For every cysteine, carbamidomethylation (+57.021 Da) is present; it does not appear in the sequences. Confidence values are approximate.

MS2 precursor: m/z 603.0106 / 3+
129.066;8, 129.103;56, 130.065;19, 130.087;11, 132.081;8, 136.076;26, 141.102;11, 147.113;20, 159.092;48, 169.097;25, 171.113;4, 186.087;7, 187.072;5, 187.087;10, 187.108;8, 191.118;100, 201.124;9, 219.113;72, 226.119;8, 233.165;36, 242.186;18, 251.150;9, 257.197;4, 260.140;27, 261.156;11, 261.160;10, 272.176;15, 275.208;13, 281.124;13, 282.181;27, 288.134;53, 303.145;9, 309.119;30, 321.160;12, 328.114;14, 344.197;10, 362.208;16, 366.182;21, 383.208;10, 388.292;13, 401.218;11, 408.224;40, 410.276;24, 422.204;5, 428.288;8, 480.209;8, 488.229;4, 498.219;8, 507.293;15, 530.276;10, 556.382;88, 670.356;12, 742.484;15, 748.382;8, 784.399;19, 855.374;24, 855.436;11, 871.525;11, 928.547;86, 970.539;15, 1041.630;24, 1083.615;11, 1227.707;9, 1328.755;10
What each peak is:
129.10 y1-H2O
130.09 y1-NH3
141.10 PA-CO internal
147.11 y1
159.09 imm W
169.10 PA internal
171.11 IG internal
187.07 GE internal
187.11 SV internal
191.12 a2
219.11 b2
233.17 FI-CO internal
242.19 LK internal
257.20 y2-H2O
260.14 TW-CO internal
261.16 FI internal
275.21 y2
282.18 PAL internal
288.13 TW internal
344.20 FIT-H2O internal
362.21 FIT internal
366.18 b3
383.21 ITW-H2O internal
388.29 y3
401.22 ITW internal
410.28 PALK internal
556.38 y5
742.48 y7
748.38 b6-H2O
871.53 y8
928.55 y9
1041.63 y10
1227.71 y11
1328.76 y12
Rank 1: FAFITWIGESVPALKK
ID confidence: 99%
Other contenders: nothing close
PTMs: none | Monoisotopic mass: 1806.0080 Da | Matched intensity: 69% | Observed mass: 1806.010 Da | Order taken from the database: F1-A2, S10-V11, P12-A13

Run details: The peptides come from proteins digested with trypsin. Tandem mass spectra were obtained on Q Exactive.